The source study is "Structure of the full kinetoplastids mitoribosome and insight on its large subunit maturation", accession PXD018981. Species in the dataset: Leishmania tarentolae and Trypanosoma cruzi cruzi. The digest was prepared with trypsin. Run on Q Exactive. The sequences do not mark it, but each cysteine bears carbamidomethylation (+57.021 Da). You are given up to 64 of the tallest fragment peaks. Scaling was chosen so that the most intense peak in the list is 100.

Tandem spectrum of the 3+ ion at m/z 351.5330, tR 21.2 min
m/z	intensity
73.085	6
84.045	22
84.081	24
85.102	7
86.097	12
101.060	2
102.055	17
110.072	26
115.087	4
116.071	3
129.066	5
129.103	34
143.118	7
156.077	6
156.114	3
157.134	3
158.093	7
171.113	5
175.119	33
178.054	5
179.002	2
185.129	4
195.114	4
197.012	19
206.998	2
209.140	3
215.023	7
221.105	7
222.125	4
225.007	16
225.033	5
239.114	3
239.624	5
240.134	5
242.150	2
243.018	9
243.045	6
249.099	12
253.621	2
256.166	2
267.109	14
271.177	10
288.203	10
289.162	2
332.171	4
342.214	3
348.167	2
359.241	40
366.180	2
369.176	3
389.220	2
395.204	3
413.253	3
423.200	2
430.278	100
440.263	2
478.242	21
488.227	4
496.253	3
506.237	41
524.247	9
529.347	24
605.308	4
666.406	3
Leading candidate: EKEHVAALR (near certain)
Mods: none
Chemical formula: C45H77N15O14
Calculated monoisotopic mass: 1051.5774 Da
Precursor mass error: -0.3 ppm
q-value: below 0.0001
From protein: Uncharacterized protein (LtaPh_3408100, A0A640KRK2)
Residues: 313-321
Taxon: Leishmania tarentolae
Residues whose order the peaks leave open: E1-E3
Ion assignments:
73.085	6	unassigned
84.045	22	imm. E-18
84.081	24	imm. K-17
85.102	7	unassigned
86.097	12	imm. L/I
101.060	2	unassigned
102.055	17	a1
110.072	26	imm. H
115.087	4	unassigned
116.071	3	unassigned
129.066	5	unassigned
129.103	34	unassigned
143.118	7	int. VA-28
156.077	6	unassigned
156.114	3	unassigned
157.134	3	int. AL-28
158.093	7	y1-17
171.113	5	int. VA
175.119	33	y1
178.054	5	unassigned
179.002	2	unassigned
185.129	4	int. AL
195.114	4	unassigned
197.012	19	unassigned
206.998	2	unassigned
209.140	3	unassigned
215.023	7	unassigned
221.105	7	unassigned
222.125	4	unassigned
225.007	16	unassigned
225.033	5	unassigned
239.114	3	int. EH-28
239.624	5	unassigned
240.134	5	b2-18
242.150	2	int. VAA
243.018	9	unassigned
243.045	6	unassigned
249.099	12	int. EH-18
253.621	2	b4-18(2+)
256.166	2	int. AAL
267.109	14	int. EH
271.177	10	y2-17
288.203	10	y2
289.162	2	unassigned
332.171	4	unassigned
342.214	3	y3-17
348.167	2	int. EHV-18
359.241	40	y3
366.180	2	int. EHV
369.176	3	b3-18
389.220	2	y7-18(2+)
395.204	3	int. KEH
413.253	3	y4-17
423.200	2	unassigned
430.278	100	y4
440.263	2	unassigned
478.242	21	unassigned
488.227	4	unassigned
496.253	3	a4
506.237	41	b4-18
524.247	9	b4
529.347	24	y5
605.308	4	b5-18
666.406	3	y6